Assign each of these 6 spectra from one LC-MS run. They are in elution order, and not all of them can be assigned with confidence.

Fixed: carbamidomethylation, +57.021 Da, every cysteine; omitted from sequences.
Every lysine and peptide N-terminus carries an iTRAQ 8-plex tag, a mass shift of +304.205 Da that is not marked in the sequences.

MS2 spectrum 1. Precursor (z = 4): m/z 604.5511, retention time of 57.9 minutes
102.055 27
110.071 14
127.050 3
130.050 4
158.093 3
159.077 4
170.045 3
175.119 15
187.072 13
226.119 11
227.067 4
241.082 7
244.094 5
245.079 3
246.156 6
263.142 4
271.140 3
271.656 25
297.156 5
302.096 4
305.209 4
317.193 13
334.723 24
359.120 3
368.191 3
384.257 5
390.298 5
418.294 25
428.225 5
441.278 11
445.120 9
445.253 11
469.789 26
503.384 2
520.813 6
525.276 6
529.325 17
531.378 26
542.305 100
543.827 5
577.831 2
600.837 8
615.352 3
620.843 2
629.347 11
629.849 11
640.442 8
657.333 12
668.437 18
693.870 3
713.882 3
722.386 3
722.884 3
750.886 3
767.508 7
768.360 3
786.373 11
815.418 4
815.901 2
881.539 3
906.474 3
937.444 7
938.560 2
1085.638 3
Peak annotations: y1 +R at 175.119, y2 +A at 246.156, y3 +A at 317.193, y4 +Q at 445.253, y5 +P at 542.305, y5^2 at 271.656, y6 +D at 657.333, y7 +E at 786.373, b1 +I at 418.294, b2 +L at 531.378, b3 +H at 668.437, b3^2 at 334.723, b4 +V at 767.508, b4^2 at 384.257, b5 +N at 881.539, b5^2 at 441.278, b6 +G at 938.560, b6^2 at 469.789, b7 +F at 1085.638, b8^2 +N(+0.98) at 600.837, b9^2 +G at 629.347, b10^2 +E at 693.870, b11^2 +G at 722.386, b12^2 +G at 750.886, b13^2 +E at 815.418, b15^2 +ED at 937.444, y1-NH3 at 158.093, y4-NH3 at 428.225, y5-NH3 at 525.276, y5-NH3^2 at 263.142, y7-H2O at 768.360, b9-NH3^2 at 620.843, a1 at 390.298, a2 at 503.384, a3 at 640.442, int. GE-CO at 159.077, int. GE at 187.072, int. PQ at 226.119, int. ED-H2O at 227.067, int. GEG at 244.094, int. ED at 245.079, int. VNG at 271.140, int. PQA at 297.156, int. N(+0.98)GE at 302.096, int. N(+0.98)GEG at 359.120, int. PQAA at 368.191, Imm-E at 102.055, Imm-H at 110.071, cleaved tag at 305.209, b9^2 M+1 at 629.849, b11^2 M+1 at 722.884
Proposed peptide: ILHVNGFN(+0.98)GEGGEEDPQAAR
Probability correct: 99%
Modifications: deamidation on N8 | Monoisotopic mass: 2414.1769 Da | Backbone bonds with an ion: 19 of 19 | Precursor neutral mass: 2414.175 Da | Stretches of unproven order: none

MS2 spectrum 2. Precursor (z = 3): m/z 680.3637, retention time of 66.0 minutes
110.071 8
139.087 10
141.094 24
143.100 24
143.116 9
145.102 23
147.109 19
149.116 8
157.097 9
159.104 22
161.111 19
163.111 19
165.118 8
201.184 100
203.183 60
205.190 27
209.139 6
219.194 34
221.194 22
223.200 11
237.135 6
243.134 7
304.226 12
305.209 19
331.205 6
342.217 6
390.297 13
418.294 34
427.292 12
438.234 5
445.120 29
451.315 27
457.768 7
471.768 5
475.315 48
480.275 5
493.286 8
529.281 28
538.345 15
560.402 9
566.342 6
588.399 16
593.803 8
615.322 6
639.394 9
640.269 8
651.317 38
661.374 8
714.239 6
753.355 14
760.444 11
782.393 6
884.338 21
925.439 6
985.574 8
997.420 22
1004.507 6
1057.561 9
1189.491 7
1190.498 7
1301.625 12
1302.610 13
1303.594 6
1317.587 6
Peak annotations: no assignments
Proposed peptide: unassigned
Precursor neutral mass: 2038.069 Da

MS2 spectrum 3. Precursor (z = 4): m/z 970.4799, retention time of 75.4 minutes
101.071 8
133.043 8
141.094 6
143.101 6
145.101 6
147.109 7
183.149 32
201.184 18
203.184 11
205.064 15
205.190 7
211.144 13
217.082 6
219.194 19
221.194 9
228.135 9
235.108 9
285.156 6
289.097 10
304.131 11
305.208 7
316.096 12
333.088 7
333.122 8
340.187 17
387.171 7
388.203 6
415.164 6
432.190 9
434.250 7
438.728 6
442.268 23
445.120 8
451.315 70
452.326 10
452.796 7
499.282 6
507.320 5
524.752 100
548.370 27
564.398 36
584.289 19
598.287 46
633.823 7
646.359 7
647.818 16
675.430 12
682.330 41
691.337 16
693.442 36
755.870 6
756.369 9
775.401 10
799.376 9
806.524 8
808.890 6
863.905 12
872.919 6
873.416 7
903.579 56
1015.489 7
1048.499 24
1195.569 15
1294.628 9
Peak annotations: y1 +K at 451.315, y2 +I at 564.398, y3 +E at 693.442, y4 +I at 806.524, y5 +P at 903.579, b1 +H at 442.268, b3 +GF at 646.359, b4 +E at 775.401, b4^2 at 388.203, b5^2 +T at 438.728, b7 +GD at 1048.499, b7^2 at 524.752, b8 +F at 1195.569, b8^2 at 598.287, b9 +V at 1294.628, b9^2 at 647.818, b10^2 +S at 691.337, b13^2 +FSE at 872.919, y3-H2O at 675.430, y6-H2O^2 at 507.320, b10-H2O^2 at 682.330, b11-H2O^2 at 755.870, b12-H2O^2 at 799.376, b13-H2O^2 at 863.905, int. PI-CO at 183.149, int. GM(+15.99) at 205.064, int. PI at 211.144, int. SE at 217.082, int. VQ at 228.135, int. SF at 235.108, int. VQG at 285.156, int. CQ at 289.097, int. GM(+15.99)V at 304.131, int. N(+0.98)GC at 333.088, int. QGM(+15.99) at 333.122, int. PIE at 340.187, int. VQGM(+15.99) at 432.190, Imm-Q at 101.071, Imm-C(cam) at 133.043, cleaved tag at 305.208, y1 M+1 at 452.326, b11-H2O^2 M+1 at 756.369, b13^2 M+1 at 873.416
Proposed peptide: HGFETGDFVSFSEVQGM(+15.99)VQLN(+0.98)GCQPIEIK
Probability correct: 70%
Competing matches: HGFETGDFVSFSEVQ(+0.98)GM(+15.99)VQLNGCQPIEIK - 10%
Precursor neutral mass: 3877.890 Da

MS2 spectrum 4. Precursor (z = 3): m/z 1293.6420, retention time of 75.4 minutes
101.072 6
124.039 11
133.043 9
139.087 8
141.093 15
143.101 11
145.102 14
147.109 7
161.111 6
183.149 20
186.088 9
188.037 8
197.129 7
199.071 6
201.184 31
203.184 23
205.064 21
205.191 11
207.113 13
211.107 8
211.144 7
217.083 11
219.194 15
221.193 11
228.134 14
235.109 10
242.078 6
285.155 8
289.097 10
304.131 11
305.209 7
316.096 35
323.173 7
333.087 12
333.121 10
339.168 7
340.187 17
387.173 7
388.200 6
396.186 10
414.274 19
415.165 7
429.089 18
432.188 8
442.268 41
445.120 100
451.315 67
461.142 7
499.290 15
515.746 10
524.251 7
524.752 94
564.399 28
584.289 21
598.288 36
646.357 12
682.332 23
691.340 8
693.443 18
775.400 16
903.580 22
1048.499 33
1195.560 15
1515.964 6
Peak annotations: y1 +K at 451.315, y2 +I at 564.399, y3 +E at 693.443, y5 +PI at 903.580, b1 +H at 442.268, b2 +G at 499.290, b3 +F at 646.357, b4 +E at 775.400, b4^2 at 388.200, b7 +TGD at 1048.499, b7^2 at 524.752, b8 +F at 1195.560, b8^2 at 598.288, b10^2 +VS at 691.340, b7-H2O^2 at 515.746, b10-H2O^2 at 682.332, a1 at 414.274, int. PI-CO at 183.149, int. QG at 186.088, int. SE-H2O at 199.071, int. GM(+15.99) at 205.064, int. SF-CO at 207.113, int. PI at 211.144, int. SE at 217.083, int. VQ at 228.134, int. SF at 235.109, int. VQG at 285.155, int. CQ at 289.097, int. GM(+15.99)V at 304.131, int. N(+0.98)GC at 333.087, int. QGM(+15.99) at 333.121, int. PIE at 340.187, int. VQGM(+15.99) at 432.188, int. N(+0.98)GCQ at 461.142, Imm-Q at 101.072, Imm-C(cam) at 133.043, cleaved tag at 305.209
Proposed peptide: HGFETGDFVSFSEVQGM(+15.99)VQLN(+0.98)GCQPIEIK
Probability correct: 70%
Competing matches: HGFETGDFVSFSEVQ(+0.98)GM(+15.99)VQLNGCQPIEIK - 5%
Precursor neutral mass: 3877.904 Da

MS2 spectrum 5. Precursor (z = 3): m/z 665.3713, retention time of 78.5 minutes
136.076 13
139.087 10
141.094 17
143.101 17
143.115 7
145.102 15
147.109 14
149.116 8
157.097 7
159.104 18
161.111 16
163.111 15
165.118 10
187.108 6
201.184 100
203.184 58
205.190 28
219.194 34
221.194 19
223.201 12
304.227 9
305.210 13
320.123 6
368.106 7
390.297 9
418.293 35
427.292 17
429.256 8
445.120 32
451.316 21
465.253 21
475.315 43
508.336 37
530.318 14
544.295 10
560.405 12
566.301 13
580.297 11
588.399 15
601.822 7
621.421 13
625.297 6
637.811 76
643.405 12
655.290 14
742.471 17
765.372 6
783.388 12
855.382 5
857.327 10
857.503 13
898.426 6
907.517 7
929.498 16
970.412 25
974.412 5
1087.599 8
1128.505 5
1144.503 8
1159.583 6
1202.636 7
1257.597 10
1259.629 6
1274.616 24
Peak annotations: y1 +K at 451.316, y2 +G at 508.336, y3 +L at 621.421, y7 at 1087.599, y7^2 at 544.295, y9 +GD at 1259.629, b1 +L at 418.293, b2 +G at 475.315, b3 +I at 588.399, b6 +FGD at 907.517, b8 +TE(+21.98) at 1159.583, b9 +D at 1274.616, a1 at 390.297, a3 at 560.405, int. FGD at 320.123, int. DTE(+21.98) at 368.106, cleaved tag at 305.210
Proposed peptide: LGIFGDTEDVLGK + a sodium ion in place of a proton (+21.982 Da) (site open)
Probability correct: 90%
Precursor neutral mass: 1993.092 Da

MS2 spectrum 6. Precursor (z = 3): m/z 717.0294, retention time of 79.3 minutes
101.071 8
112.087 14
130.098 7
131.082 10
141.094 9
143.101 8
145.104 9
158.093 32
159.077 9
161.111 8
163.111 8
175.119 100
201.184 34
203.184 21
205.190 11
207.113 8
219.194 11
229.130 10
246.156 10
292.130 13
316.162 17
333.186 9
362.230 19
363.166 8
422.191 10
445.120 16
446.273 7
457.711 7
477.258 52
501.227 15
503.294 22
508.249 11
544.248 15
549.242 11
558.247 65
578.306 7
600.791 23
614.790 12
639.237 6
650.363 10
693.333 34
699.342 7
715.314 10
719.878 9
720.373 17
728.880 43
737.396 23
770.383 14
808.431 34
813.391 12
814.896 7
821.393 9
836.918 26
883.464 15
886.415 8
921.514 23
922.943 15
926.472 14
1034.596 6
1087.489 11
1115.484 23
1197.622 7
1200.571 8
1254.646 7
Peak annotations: no assignments
Proposed peptide: no confident match
Precursor neutral mass: 2148.066 Da

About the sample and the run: The material is from Rattus rattus. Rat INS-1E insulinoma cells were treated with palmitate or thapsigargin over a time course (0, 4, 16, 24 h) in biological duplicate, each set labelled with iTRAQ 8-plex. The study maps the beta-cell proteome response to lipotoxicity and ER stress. Experimental condition: material: INS-1E insulinoma cells; strain: INS-1E. The protease here was trypsin. The mass spectrometer used was LTQ Orbitrap Velos, with HCD as the fragmentation method.